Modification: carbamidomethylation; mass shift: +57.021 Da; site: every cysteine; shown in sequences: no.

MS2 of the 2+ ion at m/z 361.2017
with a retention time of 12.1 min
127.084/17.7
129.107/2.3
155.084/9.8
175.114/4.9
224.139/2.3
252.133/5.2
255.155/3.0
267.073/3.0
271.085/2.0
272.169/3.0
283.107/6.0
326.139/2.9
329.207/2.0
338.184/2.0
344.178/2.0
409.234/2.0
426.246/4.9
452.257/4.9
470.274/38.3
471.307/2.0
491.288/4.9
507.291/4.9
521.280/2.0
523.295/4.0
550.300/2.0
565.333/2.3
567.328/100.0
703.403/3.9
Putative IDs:
#1 GPPPTPR (prob. 70%)
Observed mass: 720.389 Da
Peak annotations: {"a2": 127.084, "b2": 155.084, "a3": 224.139, "b3": 252.133, "y2": 272.169, "y4-H2O": 452.257, "y4": 470.274, "y5-NH3": 550.300, "y5": 567.328}

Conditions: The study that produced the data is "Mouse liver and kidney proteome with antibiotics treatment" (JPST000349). The sample originates from Mus musculus. The sample: material: liver. Digest: trypsin. Acquired on TripleTOF 5600.